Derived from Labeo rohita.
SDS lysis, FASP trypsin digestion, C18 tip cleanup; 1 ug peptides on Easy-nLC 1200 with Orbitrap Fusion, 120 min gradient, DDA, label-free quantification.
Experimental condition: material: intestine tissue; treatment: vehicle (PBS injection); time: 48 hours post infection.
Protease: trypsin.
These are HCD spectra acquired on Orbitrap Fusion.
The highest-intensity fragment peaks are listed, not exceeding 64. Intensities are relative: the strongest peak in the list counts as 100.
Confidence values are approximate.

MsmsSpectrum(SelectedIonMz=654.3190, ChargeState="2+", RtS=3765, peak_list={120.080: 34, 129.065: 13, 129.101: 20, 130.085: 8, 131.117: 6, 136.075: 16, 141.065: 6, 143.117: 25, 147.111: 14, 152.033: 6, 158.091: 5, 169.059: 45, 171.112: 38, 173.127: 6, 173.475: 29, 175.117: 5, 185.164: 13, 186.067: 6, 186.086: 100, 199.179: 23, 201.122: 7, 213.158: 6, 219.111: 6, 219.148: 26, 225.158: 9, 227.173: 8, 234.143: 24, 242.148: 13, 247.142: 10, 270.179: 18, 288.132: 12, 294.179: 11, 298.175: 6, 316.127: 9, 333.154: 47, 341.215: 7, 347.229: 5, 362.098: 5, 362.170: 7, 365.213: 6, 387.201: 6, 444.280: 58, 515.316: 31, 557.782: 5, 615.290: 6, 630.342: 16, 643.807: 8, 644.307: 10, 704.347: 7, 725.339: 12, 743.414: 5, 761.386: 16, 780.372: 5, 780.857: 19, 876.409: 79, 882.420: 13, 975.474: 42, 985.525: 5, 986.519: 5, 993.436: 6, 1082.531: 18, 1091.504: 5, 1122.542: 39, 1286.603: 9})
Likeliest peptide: GQFVDMDAPLSK
Probability: 50%
Could also be: GQFVDMDAPISK (50%)
These differ only by I and L, which have the same mass.
Assignments (top candidate): {"immonium F": 120.08, "y1-H2O": 129.10, "y1-NH3": 130.09, "y1": 147.11, "a2": 158.09, "b2-NH3": 169.06, "internal LS-CO": 173.13, "b2": 186.09, "internal LS": 201.12, "internal FV-CO": 219.15, "y2": 234.14, "internal FV": 247.14, "internal PLS": 298.18, "b3-NH3": 316.13, "b3": 333.15, "y3": 347.23, "internal DMD": 362.10, "internal FVD": 362.17, "y4": 444.28, "y5": 515.32, "y6": 630.34, "y7": 761.39, "y8": 876.41, "y9": 975.47, "y10": 1122.54}